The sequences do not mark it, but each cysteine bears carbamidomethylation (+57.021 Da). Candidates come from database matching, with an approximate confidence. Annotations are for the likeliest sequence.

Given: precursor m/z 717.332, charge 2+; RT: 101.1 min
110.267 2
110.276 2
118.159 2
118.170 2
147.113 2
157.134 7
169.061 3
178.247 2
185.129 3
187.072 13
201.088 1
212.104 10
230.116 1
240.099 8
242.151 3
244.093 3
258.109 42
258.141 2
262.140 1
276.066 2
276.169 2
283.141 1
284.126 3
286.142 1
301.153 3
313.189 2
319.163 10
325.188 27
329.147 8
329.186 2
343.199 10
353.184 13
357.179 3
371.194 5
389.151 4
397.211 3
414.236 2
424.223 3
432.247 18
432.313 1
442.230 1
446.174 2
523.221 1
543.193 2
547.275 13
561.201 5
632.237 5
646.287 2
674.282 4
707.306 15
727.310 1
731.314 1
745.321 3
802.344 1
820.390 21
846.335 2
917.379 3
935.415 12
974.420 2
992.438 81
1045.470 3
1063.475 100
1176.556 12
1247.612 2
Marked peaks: 1063.475 [y10]; 992.438 [y9]; 258.109 [b3]; 820.390 [y7]; 432.247 [y4]; 707.306 [y6]; 353.184 [b4-H2O]; 187.072 [b2]; 547.275 [y5]; 1176.556 [y11]; 935.415 [y8]; 343.199 [a4]; 319.163 [y3]; 240.099 [b3-H2O]; 157.134 [int(AI-CO)]; 371.194 [b4]; 389.151 [int(DLC)]; 169.061 [b2-H2O]; 424.223 [b5-H2O]; 185.129 [int(AI)]; 242.151 [int(GAI)]; 301.153 [y3-H2O]; 1045.470 [y10-H2O]; 357.179 [int(IAGD)]; 244.093 [int(AGD)]; 414.236 [y4-H2O]; 313.189 [int(GAIA)]; 147.113 [y1]; 446.174 [int(GDLC)]; 276.066 [int(CD)]; 974.420 [y9-H2O]; 442.230 [b5]; 262.140 [y2]; 230.116 [a3]; 286.142 [int(GDL)]
Call: EGAIAGDLCDLGDK (0.99)
Modified residues: only the fixed ones
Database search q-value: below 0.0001
Organism: Caenorhabditis elegans
Precursor neutral mass: 1432.649 Da

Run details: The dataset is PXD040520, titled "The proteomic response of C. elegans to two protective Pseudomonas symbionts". organism=Caenorhabditis elegans. Recorded for this sample: material: whole body; genotype: wild type; treatment: Pseudomonas lurida MYb11; time: 12 h post L4 (young adult); medium: peptone-free medium plates. The protein sample was treated with trypsin for digestion. How were the spectra acquired? On Orbitrap Fusion Lumos, using HCD.